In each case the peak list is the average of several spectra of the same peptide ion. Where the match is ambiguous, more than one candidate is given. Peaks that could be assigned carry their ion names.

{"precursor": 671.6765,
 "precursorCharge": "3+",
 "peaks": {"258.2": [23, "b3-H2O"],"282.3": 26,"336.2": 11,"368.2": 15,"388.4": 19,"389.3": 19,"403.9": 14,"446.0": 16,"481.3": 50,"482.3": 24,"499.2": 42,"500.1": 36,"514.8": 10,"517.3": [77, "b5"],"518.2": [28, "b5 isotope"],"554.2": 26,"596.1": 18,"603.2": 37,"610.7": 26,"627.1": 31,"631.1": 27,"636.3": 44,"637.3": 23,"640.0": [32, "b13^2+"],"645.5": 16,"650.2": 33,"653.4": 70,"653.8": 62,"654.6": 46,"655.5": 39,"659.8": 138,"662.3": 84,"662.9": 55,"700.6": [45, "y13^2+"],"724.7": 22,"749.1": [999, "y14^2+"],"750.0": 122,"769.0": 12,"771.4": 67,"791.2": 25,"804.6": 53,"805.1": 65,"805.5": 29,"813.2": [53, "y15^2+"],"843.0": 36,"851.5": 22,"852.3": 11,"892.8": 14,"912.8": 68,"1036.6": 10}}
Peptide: STSLQPPSSQPPAPPTHQR
Probability correct: 90%
Mods: none
Molecular formula: C86H137N27O29
Monoisotopic mass: 2012.0076 Da
Explained intensity: 44%
Bonds covered: 4 of 18

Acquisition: Taxon: Schizosaccharomyces pombe. These are CID spectra. Fragments were measured at unit resolution, so match them within 0.5 m/z.